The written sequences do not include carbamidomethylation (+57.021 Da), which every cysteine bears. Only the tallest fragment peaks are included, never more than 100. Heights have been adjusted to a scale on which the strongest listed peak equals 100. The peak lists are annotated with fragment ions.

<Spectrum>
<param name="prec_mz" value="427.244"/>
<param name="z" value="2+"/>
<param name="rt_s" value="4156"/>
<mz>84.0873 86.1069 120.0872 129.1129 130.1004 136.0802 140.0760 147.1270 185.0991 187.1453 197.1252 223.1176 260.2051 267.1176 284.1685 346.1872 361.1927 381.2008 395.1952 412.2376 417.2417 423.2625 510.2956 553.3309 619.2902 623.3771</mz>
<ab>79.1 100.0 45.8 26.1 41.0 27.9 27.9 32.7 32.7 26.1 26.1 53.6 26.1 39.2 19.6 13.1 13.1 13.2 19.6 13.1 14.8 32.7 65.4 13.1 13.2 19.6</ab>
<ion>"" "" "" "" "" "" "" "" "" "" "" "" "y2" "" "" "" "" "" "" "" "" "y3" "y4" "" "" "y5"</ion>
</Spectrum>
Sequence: ETLSYLK, probability 99%
Modifications: none; Chemical formula: C39H64N8O13; Monoisotopic mass: 852.4593 Da; Intensity explained: 17%; Backbone bonds with an ion: 4 of 6; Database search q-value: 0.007; Neutral mass: 852.473 Da; Residues the ladder does not order: E1-T2, L6-K7

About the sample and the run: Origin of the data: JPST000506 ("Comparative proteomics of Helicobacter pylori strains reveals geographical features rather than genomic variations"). Experimental condition: organism: Helicobacter pylori. The protein sample was treated with trypsin for digestion.